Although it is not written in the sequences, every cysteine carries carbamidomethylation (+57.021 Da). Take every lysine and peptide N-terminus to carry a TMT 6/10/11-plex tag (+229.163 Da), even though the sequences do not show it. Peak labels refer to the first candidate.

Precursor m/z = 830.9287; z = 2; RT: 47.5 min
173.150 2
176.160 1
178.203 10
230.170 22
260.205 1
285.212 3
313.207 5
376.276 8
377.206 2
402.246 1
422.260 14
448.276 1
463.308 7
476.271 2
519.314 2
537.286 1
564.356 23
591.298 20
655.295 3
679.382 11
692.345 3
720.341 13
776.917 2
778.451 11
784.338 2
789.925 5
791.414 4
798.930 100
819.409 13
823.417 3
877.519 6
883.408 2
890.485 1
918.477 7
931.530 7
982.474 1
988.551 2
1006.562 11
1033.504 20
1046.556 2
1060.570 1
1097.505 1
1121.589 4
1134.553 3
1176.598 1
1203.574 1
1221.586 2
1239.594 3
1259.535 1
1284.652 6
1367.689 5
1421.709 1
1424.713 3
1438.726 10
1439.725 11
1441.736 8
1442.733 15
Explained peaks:
cleaved tag 230.170
y1 376.276
b1 377.206
y2 463.308
b2-CH4SO 476.271
y3 564.356
b3-CH4SO 591.298
b3 655.295
y4 679.382
b4-CH4SO 720.341
y5 778.451
b4 784.338
p-CH4SO++ 798.930
b5-CH4SO 819.409
y6 877.519
b5 883.408
b6-CH4SO 918.477
b6 982.474
y7-H2O 988.551
y7 1006.562
b7-CH4SO 1033.504
b7 1097.505
y8 1121.589
b8-CH4SO 1134.553
b9-CH4SO 1221.586
y9 1284.652
Proposed peptide: M(ox)YDEVVDTSK (confidence 0.99)
Mods: oxidation on M1
Molecular formula: C66[13C]8H119N13[15N]2O25S
Calculated monoisotopic mass: 1659.8431 Da
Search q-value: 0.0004
From protein: Acetoacetyl-CoA synthetase (Aacs, Q9D2R0)
Protein positions: 76-85
Order taken from the database: none

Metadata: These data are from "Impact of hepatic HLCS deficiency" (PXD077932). Source organism: Mus musculus. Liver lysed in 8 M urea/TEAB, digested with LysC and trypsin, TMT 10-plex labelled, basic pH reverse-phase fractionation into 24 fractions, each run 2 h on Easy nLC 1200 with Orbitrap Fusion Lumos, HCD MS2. enzyme=trypsin. Instrument: Orbitrap Fusion Lumos, HCD.